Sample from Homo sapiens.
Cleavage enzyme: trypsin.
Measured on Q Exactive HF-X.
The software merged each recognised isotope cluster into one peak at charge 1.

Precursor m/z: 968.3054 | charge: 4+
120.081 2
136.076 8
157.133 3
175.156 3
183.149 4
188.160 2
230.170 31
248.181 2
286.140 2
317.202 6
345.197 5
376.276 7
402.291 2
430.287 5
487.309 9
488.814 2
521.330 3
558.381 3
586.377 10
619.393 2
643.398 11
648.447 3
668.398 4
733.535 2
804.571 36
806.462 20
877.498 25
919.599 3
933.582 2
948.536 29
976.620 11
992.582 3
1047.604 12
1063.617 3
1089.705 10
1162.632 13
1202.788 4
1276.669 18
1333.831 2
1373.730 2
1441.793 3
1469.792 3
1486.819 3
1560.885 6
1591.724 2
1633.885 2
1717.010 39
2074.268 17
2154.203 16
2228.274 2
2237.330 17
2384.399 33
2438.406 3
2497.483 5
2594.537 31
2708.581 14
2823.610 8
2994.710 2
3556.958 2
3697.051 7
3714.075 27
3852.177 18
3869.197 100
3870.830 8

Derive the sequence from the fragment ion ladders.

The neutral mass calculated from the precursor m/z 968.3054 and charge 4+ is 3869.192 Da.

The y ions, taken from the C-terminus, build up from water plus a proton (19.018):
y1 376.276: +357.258 = K(+229.16)
y2 733.535: +357.259 = K(+229.16)
y3 804.571: +71.036 = A
y4 919.599: +115.028 = D
y5 976.620: +57.021 = G
y6 1089.705: +113.085 = L/I
y7 1202.788: +113.083 = L/I
y8 1333.831: +131.043 = M
y ion 1717.010: +383.179 = an unread stretch
y ion 2074.268: +357.258 = K(+229.16)
y ion 2237.330: +163.062 = Y
y ion 2384.399: +147.069 = F
y ion 2497.483: +113.084 = L/I
y ion 2594.537: +97.054 = P
y ion 2708.581: +114.044 = N
y ion 2823.610: +115.029 = D
Taking the last y ion from MH+ leaves 1046.59 = an unread stretch

b ions, from the N-terminus, starting at a proton (1.007):
b1 317.202: +316.195 = S with the terminal +229.16
b2 430.287: +113.085 = L/I
b3 487.309: +57.022 = G
b4 586.377: +99.068 = V
b5 643.398: +57.021 = G
b6 806.462: +163.064 = Y
b7 877.498: +71.036 = A
b8 948.536: +71.038 = A
b9 1047.604: +99.068 = V
b10 1162.632: +115.028 = D
b11 1276.669: +114.037 = N
b12 1373.730: +97.061 = P
b13 1486.819: +113.089 = L/I
b14 1633.885: +147.066 = F
b16 2154.203: +520.318 = a gap (could be K(+229.16) + Y, in either order)

Result: [TMT6plex]-SLGVGYAAVDNPLFYK[TMT6plex]<gap 383.179>MLLGDAK[TMT6plex]K[TMT6plex], incomplete where a mass is shown. L is written for L/I.

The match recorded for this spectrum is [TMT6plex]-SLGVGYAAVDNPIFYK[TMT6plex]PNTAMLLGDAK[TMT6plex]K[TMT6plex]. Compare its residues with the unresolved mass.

Gap 383.179 -> PNTA (383.180)
Peptide mass: 3869.194 Da (calculated).

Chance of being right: 0.99
Fragment assignments:
mz,ion
1717.01,y12
804.57,y3
2384.40,y15
2594.54,y17
230.17,whole tag
948.54,b8
877.50,b7
806.46,b6
1276.67,b11
2074.27,y13
2237.33,y14
2154.20,b16
2708.58,y18
1162.63,b10
1047.60,b9
976.62,y5
643.40,b5
586.38,b4
1089.71,y6
487.31,b3
2823.61,y19
136.08,immonium Y
376.28,y1
317.20,b1
2497.48,y16
430.29,b2
1202.79,y7
668.40,internal-FYK[TMT6plex]
919.60,y4
1469.79,b13-NH3
558.38,a4
1486.82,b13
521.33,internal-YK[TMT6plex]
1333.83,y8
488.81,y5++
120.08,immonium F
1633.89,b14
402.29,a2
1373.73,b12
733.54,y2
286.14,internal-AVD